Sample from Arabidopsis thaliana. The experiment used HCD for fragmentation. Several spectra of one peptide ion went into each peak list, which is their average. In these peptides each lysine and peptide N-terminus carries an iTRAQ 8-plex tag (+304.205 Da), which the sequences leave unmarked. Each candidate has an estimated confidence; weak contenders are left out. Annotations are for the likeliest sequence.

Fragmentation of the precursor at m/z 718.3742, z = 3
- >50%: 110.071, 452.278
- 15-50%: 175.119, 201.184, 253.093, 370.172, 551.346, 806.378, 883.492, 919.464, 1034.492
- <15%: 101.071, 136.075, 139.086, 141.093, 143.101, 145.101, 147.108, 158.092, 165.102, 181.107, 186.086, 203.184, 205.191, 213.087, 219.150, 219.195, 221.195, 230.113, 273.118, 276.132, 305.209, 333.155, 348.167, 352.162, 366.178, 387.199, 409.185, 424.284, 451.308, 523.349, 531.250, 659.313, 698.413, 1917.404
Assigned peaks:
ion	m/z
Q immonium	101.071
H immonium	110.071
y1-NH3	158.092
y1	175.119
internal QG	186.086
internal PD	213.087
internal HD	253.093
y2-NH3	273.118
internal FQ	276.132
intact tag	305.209
internal FQG	333.155
internal VHD	352.162
internal HDI	366.178
y3-NH3	370.172
y3	387.199
internal GVHD	409.185
a1	424.284
b1	452.278
a2	523.349
y5	531.250
b2	551.346
y6	659.313
b3	698.413
y7	806.378
b5	883.492
y8	919.464
y9	1034.492
Likeliest peptide: FVFQGVHDIFQGSPDR
Match confidence: near certain
Runners-up: none
Mods: only the fixed ones; Stretches of unproven order: Q4-G5, V6-H7, G12-S13, P14-D15